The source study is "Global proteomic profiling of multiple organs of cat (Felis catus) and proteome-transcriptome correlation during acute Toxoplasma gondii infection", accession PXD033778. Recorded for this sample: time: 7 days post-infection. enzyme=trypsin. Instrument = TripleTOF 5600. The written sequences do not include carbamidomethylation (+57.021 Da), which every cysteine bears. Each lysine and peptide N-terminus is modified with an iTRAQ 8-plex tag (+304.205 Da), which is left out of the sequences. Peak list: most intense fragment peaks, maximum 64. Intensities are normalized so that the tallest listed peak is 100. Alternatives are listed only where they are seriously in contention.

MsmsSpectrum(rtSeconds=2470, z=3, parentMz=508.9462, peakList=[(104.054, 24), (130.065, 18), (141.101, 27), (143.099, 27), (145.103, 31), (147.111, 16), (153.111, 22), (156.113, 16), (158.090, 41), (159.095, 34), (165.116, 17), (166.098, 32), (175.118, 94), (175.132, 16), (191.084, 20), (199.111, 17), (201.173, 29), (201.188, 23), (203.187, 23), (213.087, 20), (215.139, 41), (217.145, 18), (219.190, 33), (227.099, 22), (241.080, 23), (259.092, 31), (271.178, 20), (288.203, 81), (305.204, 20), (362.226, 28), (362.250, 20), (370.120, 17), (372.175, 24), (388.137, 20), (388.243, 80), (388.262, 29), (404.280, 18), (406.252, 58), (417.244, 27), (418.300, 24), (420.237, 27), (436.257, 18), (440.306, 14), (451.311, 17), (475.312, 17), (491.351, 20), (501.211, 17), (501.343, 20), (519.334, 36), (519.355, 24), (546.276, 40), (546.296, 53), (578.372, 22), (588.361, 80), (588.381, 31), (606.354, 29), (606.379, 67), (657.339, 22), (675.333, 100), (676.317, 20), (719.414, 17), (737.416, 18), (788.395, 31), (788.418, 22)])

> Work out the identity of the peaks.
175.118 y1+ +R; 288.203 y2+ +I; 417.244 y3+ +E; 546.296 y4+ +E; 675.333 y5+ +E; 788.418 y6+ +I; 519.334 b2+ +TL; 606.379 b3+ +S; 737.416 b4+ +M; 158.090 y1-NH3+; 271.178 y2-NH3+; 501.343 b2-H2O+; 588.361 b3-H2O+; 719.414 b4-H2O+; 491.351 a2+; 578.372 a3+; 372.175 IEE internal; 388.137 EEE internal; 104.054 Imm-M

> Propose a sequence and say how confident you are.
TLSMIEEEIR 99%

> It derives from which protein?
A-kinase anchor protein 2 C-terminal domain-containing protein (PALM2AKAP2, A0ABI7WIE6), residues 1177 to 1186.

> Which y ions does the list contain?
y1, y2, y3, y4, y5 and y6.

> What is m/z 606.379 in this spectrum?
m/z 606.379 is assigned as b3+, that is, the first 3 residues (TLS), charge 1+.

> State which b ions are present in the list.
b2, b3 and b4.